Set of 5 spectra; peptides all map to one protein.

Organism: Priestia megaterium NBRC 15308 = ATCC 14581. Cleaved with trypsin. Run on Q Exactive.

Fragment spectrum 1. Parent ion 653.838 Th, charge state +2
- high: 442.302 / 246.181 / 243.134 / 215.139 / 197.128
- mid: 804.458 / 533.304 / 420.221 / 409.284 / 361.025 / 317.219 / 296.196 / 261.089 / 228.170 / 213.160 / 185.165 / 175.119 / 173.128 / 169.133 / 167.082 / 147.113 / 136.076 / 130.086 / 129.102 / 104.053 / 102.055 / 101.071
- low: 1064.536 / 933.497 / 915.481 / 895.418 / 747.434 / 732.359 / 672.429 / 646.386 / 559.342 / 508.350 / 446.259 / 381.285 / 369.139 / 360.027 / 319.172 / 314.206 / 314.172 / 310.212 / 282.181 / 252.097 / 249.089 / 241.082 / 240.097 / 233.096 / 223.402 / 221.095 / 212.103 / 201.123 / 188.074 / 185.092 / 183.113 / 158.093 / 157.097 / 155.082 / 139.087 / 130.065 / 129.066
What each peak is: y1 175.12, y3 319.17, y4 420.22, y5 533.30, y6 646.39, y7 747.43, y8 804.46, y9 933.50, y10 1064.54, b2 243.13, y1-NH3 158.09, y9-H2O 915.48, a2 215.14, imm E 102.06, imm M 104.05
Best match: LEMEGTIITGSR (confidence 0.99)

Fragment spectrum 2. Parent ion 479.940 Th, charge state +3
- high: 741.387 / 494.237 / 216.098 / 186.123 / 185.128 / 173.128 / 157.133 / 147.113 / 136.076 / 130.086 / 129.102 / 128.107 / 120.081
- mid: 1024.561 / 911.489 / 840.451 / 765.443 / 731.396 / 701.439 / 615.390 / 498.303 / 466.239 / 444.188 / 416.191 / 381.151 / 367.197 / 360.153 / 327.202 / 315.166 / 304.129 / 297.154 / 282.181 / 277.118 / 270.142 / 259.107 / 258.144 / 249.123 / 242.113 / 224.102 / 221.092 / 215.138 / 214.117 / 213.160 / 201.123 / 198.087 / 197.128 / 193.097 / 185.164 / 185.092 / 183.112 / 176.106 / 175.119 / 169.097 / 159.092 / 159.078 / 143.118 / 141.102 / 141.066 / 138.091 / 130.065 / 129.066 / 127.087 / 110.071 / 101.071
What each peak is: y1 147.11, y4 498.30, y7 741.39, y8 840.45, y9 911.49, y10 1024.56, b2 201.12, b3 315.17, y1-H2O 129.10, y1-NH3 130.09, b2-H2O 183.11, b3-H2O 297.15, a2 173.13, int(VGG) 214.12, int(NVL) 327.20, int(GGEH) 381.15, imm H 110.07
Best match: VTNVLAVGGEHITK (confidence 0.99)

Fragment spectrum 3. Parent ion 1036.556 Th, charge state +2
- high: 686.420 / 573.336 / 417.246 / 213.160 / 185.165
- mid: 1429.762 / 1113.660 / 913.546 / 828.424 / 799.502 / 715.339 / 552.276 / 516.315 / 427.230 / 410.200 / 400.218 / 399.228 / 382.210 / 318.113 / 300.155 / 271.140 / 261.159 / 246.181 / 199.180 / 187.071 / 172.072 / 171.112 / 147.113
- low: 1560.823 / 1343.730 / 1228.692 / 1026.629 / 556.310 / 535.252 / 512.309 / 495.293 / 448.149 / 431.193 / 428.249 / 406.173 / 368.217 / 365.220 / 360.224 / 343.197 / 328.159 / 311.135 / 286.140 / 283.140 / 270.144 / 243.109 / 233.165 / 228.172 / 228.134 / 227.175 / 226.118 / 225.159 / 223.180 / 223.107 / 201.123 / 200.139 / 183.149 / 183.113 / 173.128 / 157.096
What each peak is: y1 147.11, y2 246.18, y3 360.22, y4 417.25, y5 516.32, y6 573.34, y7 686.42, y8 799.50, y9 913.55, y10 1026.63, y11 1113.66, y12 1228.69, y14 1429.76, b2 213.16, b5 512.31, y2-H2O 228.17, y3-NH3 343.20, y4-NH3 400.22, y6-NH3 556.31, a2 185.17, int(GV) 157.10, int(IG) 171.11, int(GN) 172.07, int(SL-CO) 173.13, int(SL-H2O) 183.11, int(GE) 187.07, int(II-CO) 199.18, int(LN-CO) 200.14, int(SL) 201.12, int(II) 227.18, int(LN) 228.13, int(VGN) 271.14, int(IGE) 300.16, int(GEM) 318.11, int(GVGN) 328.16, int(SLNI) 428.25, int(IGEM) 431.19, int(MSND) 448.15
Best match: VIIGEMSNDSLNIIGVGNVK (confidence 0.99)

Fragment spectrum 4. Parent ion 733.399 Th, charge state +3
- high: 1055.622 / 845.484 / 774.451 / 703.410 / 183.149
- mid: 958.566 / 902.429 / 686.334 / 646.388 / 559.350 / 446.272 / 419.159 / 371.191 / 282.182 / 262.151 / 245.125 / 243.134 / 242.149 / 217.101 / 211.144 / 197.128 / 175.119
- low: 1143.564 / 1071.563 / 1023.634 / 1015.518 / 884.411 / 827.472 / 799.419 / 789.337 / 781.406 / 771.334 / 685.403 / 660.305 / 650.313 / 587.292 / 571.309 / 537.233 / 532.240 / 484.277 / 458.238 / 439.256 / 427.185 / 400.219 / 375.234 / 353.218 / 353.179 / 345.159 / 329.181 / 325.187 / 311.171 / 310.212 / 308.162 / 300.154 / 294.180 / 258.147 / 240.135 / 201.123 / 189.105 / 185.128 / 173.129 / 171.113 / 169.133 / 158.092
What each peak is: y1 175.12, y2 262.15, y3 375.23, y4 446.27, y5 559.35, y6 646.39, y7 703.41, y8 774.45, y9 845.48, y10 958.57, y11 1055.62, b3 242.15, b4 371.19, b5 484.28, b6 571.31, b7 686.33, b8 799.42, b9 902.43, b10 1015.52, b11 1143.56, y1-NH3 158.09, y2-NH3 245.13, y7-H2O 685.40, y9-H2O 827.47, b4-H2O 353.18, b8-H2O 781.41, b9-H2O 884.41, int(GL) 171.11, int(IS-CO) 173.13, int(PL-CO) 183.15, int(LA) 185.13, int(IC-CO) 189.11, int(IS) 201.12, int(PL) 211.14, int(IC) 217.10, int(GSI-H2O) 240.14, int(LE) 243.13, int(GSI) 258.15, int(PLA) 282.18, int(GLE) 300.15, int(AGSI) 329.18, int(CLQ) 345.16, int(PLAA) 353.22, int(SDIC) 419.16
Best match: AGLEISDICLQPLAAGSIALSR (confidence 0.99)

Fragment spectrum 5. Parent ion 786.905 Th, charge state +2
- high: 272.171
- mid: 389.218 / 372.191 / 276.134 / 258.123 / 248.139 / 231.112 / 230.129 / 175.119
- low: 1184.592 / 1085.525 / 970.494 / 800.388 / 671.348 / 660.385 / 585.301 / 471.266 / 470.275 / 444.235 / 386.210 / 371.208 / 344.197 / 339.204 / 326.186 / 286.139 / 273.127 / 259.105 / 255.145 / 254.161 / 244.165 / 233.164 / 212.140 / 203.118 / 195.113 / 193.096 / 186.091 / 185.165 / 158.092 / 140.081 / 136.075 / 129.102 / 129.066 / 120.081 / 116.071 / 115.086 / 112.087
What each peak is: y1 175.12, y2 272.17, y6 671.35, y7 800.39, y9 970.49, y10 1085.53, y11 1184.59, b2 276.13, b3 389.22, y1-NH3 158.09, y2-H2O 254.16, y2-NH3 255.15, b2-H2O 258.12, b2-NH3 259.11, b3-H2O 371.21, b3-NH3 372.19, b4-H2O 470.28, b5-H2O 585.30, a2 248.14, int(DGL) 286.14, imm R-NH3 112.09, imm F 120.08
Best match: QFIVDGLEGINDPR (confidence 0.99)

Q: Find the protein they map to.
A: Cell division protein FtsA (ftsA, A0A0B6AA32).

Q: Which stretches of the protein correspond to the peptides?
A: VIIGEMSNDSLNIIGVGNVK (19-38), QFIVDGLEGINDPR (132-145), LEMEGTIITGSR (152-163), AGLEISDICLQPLAAGSIALSR (176-197), VTNVLAVGGEHITK (226-239).

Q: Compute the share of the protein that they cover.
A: Out of 431 residues, 82; that is 19%.